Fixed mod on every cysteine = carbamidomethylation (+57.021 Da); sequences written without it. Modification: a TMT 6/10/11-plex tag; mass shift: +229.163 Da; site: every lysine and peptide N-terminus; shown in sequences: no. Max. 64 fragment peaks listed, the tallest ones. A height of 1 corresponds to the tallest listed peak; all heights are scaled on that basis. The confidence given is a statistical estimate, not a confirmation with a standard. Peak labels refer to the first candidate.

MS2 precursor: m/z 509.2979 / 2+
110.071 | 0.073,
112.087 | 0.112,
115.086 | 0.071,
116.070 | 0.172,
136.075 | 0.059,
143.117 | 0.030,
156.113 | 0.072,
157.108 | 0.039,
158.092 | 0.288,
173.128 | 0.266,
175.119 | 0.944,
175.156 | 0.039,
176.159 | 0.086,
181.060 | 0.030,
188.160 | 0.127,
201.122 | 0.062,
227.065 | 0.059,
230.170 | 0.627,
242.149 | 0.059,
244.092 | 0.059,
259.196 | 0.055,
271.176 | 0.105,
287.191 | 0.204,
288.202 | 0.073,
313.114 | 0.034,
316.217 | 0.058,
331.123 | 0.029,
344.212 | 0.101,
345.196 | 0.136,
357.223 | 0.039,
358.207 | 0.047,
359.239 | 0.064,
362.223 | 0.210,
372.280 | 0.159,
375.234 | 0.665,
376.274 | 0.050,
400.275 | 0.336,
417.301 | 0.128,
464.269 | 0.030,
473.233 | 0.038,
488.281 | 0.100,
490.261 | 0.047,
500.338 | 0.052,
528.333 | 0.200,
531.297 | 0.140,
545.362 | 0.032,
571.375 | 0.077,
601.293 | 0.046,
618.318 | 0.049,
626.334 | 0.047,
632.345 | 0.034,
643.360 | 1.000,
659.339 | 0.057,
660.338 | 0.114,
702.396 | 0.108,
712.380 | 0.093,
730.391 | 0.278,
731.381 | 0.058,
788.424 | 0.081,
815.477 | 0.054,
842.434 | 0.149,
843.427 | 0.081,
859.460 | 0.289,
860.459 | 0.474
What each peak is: 175.119 is y1 +R; 288.202 is y2 +I; 375.234 is y3 +S; 490.261 is y4 +D; 618.318 is y5 +Q; 287.191 is b1 +G; 400.275 is b2 +L; 528.333 is b3 +Q; 643.360 is b4 +D; 730.391 is b5 +S; 157.108 is y1-H2O; 158.092 is y1-NH3; 271.176 is y2-NH3; 357.223 is y3-H2O; 358.207 is y3-NH3; 473.233 is y4-NH3; 601.293 is y5-NH3; 626.334 is b4-NH3; 712.380 is b5-H2O; 259.196 is a1; 372.280 is a2; 500.338 is a3; 702.396 is a5; 173.128 is internal SI-CO; 201.122 is internal SI; 242.149 is internal LQ; 244.092 is internal QD; 313.114 is internal QDS-H2O; 331.123 is internal QDS; 112.087 is imm. R-NH3; 230.170 is whole tag
Suggested sequence: GLQDSIR [almost certain]
Calculated monoisotopic mass: 1016.5817 Da | Precursor error: -0.5 ppm | Source protein: Desmoplakin (DSP, P15924) | Protein's organism: Homo sapiens | Measured neutral mass: 1016.581 Da

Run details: The sample material stems from Homo sapiens. Sample conditions: strain: KKU-213; material: biliary tract cancer cells; extract: whole proteome. Digested with trypsin. MS instrument: Q Exactive.